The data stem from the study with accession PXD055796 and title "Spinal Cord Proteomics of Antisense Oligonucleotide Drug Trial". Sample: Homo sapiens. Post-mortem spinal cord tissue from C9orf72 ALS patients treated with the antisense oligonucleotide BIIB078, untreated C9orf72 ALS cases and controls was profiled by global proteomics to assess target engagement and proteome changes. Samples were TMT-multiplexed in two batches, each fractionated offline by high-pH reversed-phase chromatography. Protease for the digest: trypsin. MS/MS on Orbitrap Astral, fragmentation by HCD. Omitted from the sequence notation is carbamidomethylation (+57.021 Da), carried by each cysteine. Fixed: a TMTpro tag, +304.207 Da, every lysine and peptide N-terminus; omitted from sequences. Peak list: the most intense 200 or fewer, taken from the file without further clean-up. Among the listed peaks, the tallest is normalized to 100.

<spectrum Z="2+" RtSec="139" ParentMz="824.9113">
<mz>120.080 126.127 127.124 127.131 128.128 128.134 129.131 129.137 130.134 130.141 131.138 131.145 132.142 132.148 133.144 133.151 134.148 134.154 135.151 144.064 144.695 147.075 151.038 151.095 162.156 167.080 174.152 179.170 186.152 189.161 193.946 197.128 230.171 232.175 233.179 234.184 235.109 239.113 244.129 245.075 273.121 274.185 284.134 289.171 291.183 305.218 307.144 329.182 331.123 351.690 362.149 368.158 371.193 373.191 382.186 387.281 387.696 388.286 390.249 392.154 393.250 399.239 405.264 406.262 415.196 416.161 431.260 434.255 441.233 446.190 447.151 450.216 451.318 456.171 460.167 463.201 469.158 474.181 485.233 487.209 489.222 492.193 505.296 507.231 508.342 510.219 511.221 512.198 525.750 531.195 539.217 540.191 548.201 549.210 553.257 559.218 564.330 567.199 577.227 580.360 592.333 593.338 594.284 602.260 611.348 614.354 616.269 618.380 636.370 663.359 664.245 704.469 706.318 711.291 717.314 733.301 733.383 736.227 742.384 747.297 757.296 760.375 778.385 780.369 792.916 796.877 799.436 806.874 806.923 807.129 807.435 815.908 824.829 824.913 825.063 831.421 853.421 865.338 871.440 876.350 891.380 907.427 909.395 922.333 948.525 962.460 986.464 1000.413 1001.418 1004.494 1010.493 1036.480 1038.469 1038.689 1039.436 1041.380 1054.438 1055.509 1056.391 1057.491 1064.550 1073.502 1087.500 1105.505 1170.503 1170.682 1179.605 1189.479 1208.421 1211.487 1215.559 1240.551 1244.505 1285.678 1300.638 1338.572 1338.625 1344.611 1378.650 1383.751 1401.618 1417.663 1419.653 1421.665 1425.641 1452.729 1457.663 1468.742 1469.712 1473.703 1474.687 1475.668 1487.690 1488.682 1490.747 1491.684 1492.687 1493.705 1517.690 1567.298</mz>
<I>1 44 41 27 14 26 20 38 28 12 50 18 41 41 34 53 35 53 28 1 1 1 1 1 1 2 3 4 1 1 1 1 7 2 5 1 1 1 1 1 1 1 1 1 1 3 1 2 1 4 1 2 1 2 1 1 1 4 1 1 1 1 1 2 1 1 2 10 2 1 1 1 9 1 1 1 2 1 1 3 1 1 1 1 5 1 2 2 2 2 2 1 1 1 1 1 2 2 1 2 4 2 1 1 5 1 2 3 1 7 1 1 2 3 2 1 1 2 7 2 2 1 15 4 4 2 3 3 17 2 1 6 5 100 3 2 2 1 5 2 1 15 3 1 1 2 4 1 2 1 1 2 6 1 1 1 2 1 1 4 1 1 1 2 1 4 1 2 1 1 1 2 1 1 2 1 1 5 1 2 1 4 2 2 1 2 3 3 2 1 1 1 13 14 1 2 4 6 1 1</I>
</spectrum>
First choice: EGTADEMCK (confidence 0.99)
Mods: only the fixed ones
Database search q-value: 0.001
Protein's organism: Homo sapiens
Neutral mass: 1647.808 Da
Order not shown by the fragments: G2-T3
Peak identities: 451.32 -> y1+ | 611.35 -> y2+ | 742.38 -> y3+ | 986.46 -> y5+ | 1057.49 -> y6+ | 1215.56 -> y8+ | 434.26 -> b1+ | 663.36 -> b4+ | 778.39 -> b5+ | 907.43 -> b6+ | 1038.47 -> b7+ | 593.34 -> y2-H2O+ | 853.42 -> y4-H2O+ | 760.38 -> b5-H2O+ | 406.26 -> a1+ | 564.33 -> a3+ | 815.91 -> precursor-H2O++ | 824.91 -> precursor++ | 447.15 -> internal-ADEM | 126.13 -> tag reporter | 127.12 -> tag reporter | 127.13 -> tag reporter | 128.13 -> tag reporter | 128.13 -> tag reporter | 129.13 -> tag reporter | 129.14 -> tag reporter | 130.13 -> tag reporter | 130.14 -> tag reporter | 131.14 -> tag reporter | 131.15 -> tag reporter | 132.14 -> tag reporter | 132.15 -> tag reporter | 133.14 -> tag reporter | 133.15 -> tag reporter | 134.15 -> tag reporter | 134.15 -> tag reporter | 135.15 -> tag reporter